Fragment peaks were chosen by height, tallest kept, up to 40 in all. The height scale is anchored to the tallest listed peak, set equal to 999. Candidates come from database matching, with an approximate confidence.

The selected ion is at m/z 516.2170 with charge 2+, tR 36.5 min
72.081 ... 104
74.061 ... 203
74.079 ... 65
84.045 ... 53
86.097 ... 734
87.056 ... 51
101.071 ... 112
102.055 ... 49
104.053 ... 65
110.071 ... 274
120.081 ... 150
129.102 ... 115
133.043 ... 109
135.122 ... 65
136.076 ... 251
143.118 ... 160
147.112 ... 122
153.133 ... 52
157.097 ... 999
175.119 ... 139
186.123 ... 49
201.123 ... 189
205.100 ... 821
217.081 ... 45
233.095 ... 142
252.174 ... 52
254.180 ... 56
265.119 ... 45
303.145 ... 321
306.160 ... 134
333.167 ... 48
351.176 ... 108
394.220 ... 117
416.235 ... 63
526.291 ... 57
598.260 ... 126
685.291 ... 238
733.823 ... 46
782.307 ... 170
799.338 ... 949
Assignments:
* 74.061 = a1
* 84.045 = E-H2O immonium
* 87.056 = N immonium
* 102.055 = E immonium
* 104.053 = M immonium
* 136.076 = Y immonium
* 175.119 = y1
* 205.100 = a2
* 233.095 = b2
* 306.160 = y2
* 598.260 = y4
* 685.291 = y5
* 782.307 = y6-NH3
* 799.338 = y6
ID: TMNSYEMR
Confidence in the match: 99%
Monoisotopic mass: 1030.4212 Da; Error: -1.7 ppm; Bond coverage: 5 of 7; From protein: Calpain-2 catalytic subunit (CAPN2, P17655)

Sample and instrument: Source species: Homo sapiens. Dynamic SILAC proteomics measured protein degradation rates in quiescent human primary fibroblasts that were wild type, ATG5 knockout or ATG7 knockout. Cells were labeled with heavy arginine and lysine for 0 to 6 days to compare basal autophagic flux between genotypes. Conditions of this sample: strain: HCA2-hTert; material: primary fibroblasts; genotype: ATG7 knockout; treatment: heavy SILAC labeling (13C6 Arg, 13C6 Lys); time: 6 days of labeling; medium: SILAC MEM with 15% dialyzed FBS; setting: confluent quiescent culture. Fragment ions were generated by HCD.